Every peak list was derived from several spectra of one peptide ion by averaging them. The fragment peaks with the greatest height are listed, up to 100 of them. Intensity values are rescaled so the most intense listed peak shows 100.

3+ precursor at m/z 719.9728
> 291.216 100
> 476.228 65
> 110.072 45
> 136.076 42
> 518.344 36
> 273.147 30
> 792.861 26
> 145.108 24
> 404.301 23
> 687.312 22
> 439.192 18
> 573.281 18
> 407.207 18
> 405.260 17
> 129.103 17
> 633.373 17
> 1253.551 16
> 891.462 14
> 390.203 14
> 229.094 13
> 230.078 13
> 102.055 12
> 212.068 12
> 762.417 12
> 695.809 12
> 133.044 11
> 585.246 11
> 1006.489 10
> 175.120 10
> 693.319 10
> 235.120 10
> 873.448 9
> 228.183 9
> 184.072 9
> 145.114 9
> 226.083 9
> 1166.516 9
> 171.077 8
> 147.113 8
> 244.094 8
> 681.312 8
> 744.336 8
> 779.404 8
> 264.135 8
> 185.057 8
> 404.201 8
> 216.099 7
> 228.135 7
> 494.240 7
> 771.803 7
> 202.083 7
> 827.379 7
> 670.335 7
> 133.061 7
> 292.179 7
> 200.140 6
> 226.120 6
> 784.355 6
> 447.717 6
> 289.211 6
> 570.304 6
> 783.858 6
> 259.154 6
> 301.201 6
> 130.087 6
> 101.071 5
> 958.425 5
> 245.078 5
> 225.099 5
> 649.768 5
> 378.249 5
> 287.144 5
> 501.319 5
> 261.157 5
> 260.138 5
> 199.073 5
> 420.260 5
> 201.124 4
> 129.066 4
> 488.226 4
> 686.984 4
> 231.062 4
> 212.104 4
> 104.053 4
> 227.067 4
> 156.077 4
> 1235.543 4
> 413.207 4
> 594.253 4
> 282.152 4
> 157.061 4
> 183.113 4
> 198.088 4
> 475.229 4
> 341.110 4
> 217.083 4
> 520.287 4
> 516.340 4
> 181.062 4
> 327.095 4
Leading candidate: [+144.1021]-FDS[+79.9663]PPHSC[+57.0215]DEEDNIK[+144.1021]
Probability correct: 99%
Modified residues: an iTRAQ 4-plex tag on the N-terminus, phosphorylation on S3, carbamidomethylation on C8 and an iTRAQ 4-plex tag on K15 | Molecular formula: C82[13C]6H133N22[15N]2O35PS | Residues the ladder does not order: none
Explained peaks:
102.06	Imm-E
110.07	Imm-H
133.04	Imm-C(cam)
145.11	whole tag
200.14	internal NI-CO
202.08	internal DN-CO
217.08	internal DE-CO
225.10	internal HS
227.07	internal DE-H2O
228.14	internal NI
230.08	internal DN
235.12	internal PH
245.08	internal DE
291.22	y1
292.18	b1
404.20	b6-H3PO4^2
404.30	y2
407.21	b2
447.72	b7-H3PO4^2
476.23	b3-H3PO4
501.32	y3-NH3
518.34	y3
573.28	b4-H3PO4
585.25	b9-H3PO4^2
633.37	y4
649.77	b10-H3PO4^2
670.34	b5-H3PO4
687.31	precursor-H3PO4^3
695.81	y10^2
744.34	y11^2
762.42	y5
771.80	b12-H3PO4^2
783.86	y12-H2O^2
784.36	y12-NH3^2
792.86	y12^2
827.38	y13-H3PO4^2
873.45	y6-H2O
891.46	y6
1006.49	y7
1166.52	y8
1235.54	y9-H2O
1253.55	y9

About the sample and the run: The sample was taken from Plasmodium falciparum. Fragmentation mode: HCD.